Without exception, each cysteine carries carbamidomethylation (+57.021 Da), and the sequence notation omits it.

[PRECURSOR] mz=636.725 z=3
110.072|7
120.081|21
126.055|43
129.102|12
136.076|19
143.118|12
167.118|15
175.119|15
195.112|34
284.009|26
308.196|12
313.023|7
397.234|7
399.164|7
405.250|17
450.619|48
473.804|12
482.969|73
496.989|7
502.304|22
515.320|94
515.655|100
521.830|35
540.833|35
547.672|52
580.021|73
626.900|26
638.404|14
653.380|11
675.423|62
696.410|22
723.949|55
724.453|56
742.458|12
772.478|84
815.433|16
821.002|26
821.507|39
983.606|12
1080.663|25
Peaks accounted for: {"143.12": "a2+", "175.12": "y1+", "308.20": "internal-LPP", "405.25": "internal-LPPP", "502.30": "internal-PPPPL", "521.83": "y9++", "547.67": "y15+++", "580.02": "y16+++", "626.90": "y11++", "638.40": "y5+", "675.42": "y12++", "723.95": "y13++", "724.45": "y13++ iso1", "772.48": "y14++", "821.00": "y15++", "821.51": "y15++ iso1"}
Ranked matches: {"GLPPPPPPLPPPLPPRLR": 0.90}
Monoisotopic mass: 1907.1509 Da; Intensity explained: 47%; Precursor neutral mass: 1907.153 Da

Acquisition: Source species: Homo sapiens. The peptides result from digestion with trypsin. Fragmentation = HCD.